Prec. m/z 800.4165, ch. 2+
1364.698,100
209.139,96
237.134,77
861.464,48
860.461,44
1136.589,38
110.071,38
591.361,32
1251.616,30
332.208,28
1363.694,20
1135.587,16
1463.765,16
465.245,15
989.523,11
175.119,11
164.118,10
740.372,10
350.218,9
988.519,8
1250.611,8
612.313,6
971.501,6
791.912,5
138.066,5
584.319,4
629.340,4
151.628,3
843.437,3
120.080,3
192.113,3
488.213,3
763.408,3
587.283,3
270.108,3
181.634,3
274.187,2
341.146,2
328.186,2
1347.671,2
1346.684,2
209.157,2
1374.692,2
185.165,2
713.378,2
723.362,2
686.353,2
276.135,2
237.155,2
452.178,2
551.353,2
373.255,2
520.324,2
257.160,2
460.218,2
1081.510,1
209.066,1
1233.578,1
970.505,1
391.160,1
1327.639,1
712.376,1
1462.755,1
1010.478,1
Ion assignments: y1 +R at 175.119; y2 +V at 274.187; y3 +V at 373.255; y4 +F at 520.324; y5 +A at 591.361; y7 +GD at 763.408; y8 +P at 860.461; y9 +Q at 988.519; y10 +F at 1135.587; y11 +D at 1250.611; y12 +L at 1363.694; y13 +V at 1462.755; b2 +HV at 237.134; b3 +L at 350.218; b4 +D at 465.245; b5 +F at 612.313; b6 +Q at 740.372; y2-NH3 at 257.160; y8-NH3 at 843.437; y9-H2O at 970.505; y9-NH3 at 971.501; y11-NH3 at 1233.578; b3-H2O at 332.208; a2 at 209.139; a5 at 584.319; a6 at 712.376; PGD internal at 270.108; FQ internal at 276.135; VLD internal at 328.186; PGDA internal at 341.146; DFQ internal at 391.160; DFQP internal at 488.213; PGDAFV internal at 587.283; H immonium at 110.071; F immonium at 120.080; y8 13C at 861.464
Match: HVLDFQPGDAFVVR [near certain]
PTMs: none
Calculated mass: 1598.8205 Da
Precursor mass error: -1.3 ppm
Bond coverage: 12 of 13

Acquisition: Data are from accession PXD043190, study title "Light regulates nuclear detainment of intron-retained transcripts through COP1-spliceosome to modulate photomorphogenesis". Sample from Arabidopsis thaliana. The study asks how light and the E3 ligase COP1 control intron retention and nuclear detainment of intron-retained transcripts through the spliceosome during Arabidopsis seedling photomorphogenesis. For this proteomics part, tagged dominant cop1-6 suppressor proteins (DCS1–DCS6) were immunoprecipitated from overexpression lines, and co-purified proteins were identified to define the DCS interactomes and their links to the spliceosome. Conditions of this sample: genotype: DCS2 overexpression (YFP tag); treatment: immunoprecipitation bait DCS2 (YFP tag). The peptides come from proteins digested with trypsin. Instrument used: Orbitrap Fusion. Fragmentation used: HCD.